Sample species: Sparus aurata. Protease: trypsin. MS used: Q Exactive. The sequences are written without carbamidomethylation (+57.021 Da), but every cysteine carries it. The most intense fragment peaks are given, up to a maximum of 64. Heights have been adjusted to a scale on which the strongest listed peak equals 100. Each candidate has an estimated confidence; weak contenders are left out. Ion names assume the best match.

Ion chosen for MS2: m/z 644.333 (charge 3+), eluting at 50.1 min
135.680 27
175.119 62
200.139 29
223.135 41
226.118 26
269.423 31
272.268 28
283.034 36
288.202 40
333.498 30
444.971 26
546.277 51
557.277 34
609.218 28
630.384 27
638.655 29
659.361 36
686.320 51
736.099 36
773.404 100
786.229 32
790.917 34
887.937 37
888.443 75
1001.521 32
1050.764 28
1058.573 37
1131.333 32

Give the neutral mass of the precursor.
1929.977 Da, from (m/z − 1.00728) × 3.

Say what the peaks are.
y1: 175.119
y3 2+: 223.135
y14 2+: 887.937
b4: 546.277
b5: 659.361
b6: 773.404
b8: 1001.521
y4-NH3: 557.277
y5-NH3: 686.320
p-NH3 3+: 638.655
y14 2+ isotope: 888.443

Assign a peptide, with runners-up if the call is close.
RFQNINVENIEENRR
How sure: very strong
Also possible: -